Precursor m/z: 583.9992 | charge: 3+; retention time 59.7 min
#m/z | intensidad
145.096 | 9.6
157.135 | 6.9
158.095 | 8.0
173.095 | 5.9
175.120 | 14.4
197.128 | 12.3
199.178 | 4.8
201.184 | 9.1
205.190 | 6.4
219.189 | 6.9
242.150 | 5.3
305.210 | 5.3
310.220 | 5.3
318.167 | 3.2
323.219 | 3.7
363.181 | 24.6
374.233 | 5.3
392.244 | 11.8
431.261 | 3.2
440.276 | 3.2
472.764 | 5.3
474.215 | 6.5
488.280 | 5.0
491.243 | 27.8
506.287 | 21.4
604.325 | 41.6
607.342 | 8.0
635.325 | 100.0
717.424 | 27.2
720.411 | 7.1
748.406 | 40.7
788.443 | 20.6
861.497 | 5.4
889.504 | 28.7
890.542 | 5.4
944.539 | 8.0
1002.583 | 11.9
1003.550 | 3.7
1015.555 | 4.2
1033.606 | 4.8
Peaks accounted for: 635.325 -> b3 | 604.325 -> y5 | 748.406 -> b4 | 889.504 -> y8 | 491.243 -> y4 | 363.181 -> y3 | 506.287 -> b2 | 788.443 -> y7 | 175.120 -> y1 | 1002.583 -> y9 | 392.244 -> b1 | 158.095 -> y1-NH3 | 607.342 -> a3 | 944.539 -> b6-H2O | 474.215 -> y4-NH3 | 861.497 -> b5 | 242.150 -> int(IQ) | 305.210 -> tag ion | 488.280 -> b2-H2O | 1015.555 -> b7-H2O
Putative peptide: [+304.2054]-SNEILTAIIQGMR
ID confidence: almost certain
Mods: an iTRAQ 8-plex tag on the N-terminus; Calculated monoisotopic mass: 1748.9762 Da; Error: -0.2 ppm; Intensity explained: 74%; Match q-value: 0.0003; Observed mass: 1748.976 Da

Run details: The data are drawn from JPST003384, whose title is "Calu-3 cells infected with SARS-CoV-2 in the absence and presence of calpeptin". Sample organism: Homo sapiens. Recorded for this sample: strain: Calu-3; material: cells. Proteins were subjected to digestion with trypsin. Data were collected on TripleTOF 5600.